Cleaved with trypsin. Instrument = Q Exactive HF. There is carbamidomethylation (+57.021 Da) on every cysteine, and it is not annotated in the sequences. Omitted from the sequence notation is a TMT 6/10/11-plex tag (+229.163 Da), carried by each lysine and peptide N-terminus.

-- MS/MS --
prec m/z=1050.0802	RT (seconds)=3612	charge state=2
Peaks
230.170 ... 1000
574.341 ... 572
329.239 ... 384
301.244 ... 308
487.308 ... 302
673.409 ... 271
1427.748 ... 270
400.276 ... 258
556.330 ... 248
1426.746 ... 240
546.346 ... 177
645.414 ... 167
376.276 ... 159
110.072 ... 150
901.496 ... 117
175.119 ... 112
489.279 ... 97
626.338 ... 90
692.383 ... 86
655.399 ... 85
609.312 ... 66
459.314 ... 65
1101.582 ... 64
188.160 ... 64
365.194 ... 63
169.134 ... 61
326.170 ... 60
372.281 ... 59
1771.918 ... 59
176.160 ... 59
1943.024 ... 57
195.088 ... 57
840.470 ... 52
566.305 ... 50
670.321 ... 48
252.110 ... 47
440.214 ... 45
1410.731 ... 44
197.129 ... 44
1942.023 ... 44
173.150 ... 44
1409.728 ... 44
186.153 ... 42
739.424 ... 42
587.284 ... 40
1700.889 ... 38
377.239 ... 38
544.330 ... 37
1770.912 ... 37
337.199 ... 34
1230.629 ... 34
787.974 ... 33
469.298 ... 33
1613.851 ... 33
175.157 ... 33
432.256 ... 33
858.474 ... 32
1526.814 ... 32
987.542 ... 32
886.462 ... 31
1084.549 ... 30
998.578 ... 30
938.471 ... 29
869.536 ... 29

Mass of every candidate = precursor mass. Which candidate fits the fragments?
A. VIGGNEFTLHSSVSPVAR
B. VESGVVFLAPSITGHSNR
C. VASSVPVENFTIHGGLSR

Result: C, VASSVPVENFTIHGGLSR. Totals of matched b and y ions: 3 for A, 3 for B and 18 for C.

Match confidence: confident
Assigned peaks: 175.12 [y(1)]; 432.26 [y(4)]; 489.28 [y(5)]; 626.34 [y(6)]; 739.42 [y(7)]; 840.47 [y(8)]; 987.54 [y(9)]; 1101.58 [y(10)]; 1230.63 [y(11)]; 1426.75 [y(13)]; 1770.91 [y(17)]; 329.24 [b(1)]; 400.28 [b(2)]; 487.31 [b(3)]; 574.34 [b(4)]; 673.41 [b(5)]; 869.54 [b(7)]; 998.58 [b(8)]; 609.31 [y(6)-NH3]; 1084.55 [y(10)-NH3]; 1409.73 [y(13)-NH3]; 469.30 [b(3)-H2O]; 556.33 [b(4)-H2O]; 655.40 [b(5)-H2O]; 301.24 [a(1)]; 372.28 [a(2)]; 459.31 [a(3)]; 546.35 [a(4)]; 645.41 [a(5)]; 169.13 [int(VP-CO)]; 195.09 [int(HG)]; 197.13 [int(VP)]; 252.11 [int(HGG)]; 326.17 [int(PVE)]; 365.19 [int(IHGG)]; 440.21 [int(PVEN)]; 587.28 [int(PVENF)]; 110.07 [Imm-H]; 230.17 [cleaved tag]; 1410.73 [y(13)-NH3 13C]; 1427.75 [y(13) 13C]; 1771.92 [y(17) 13C]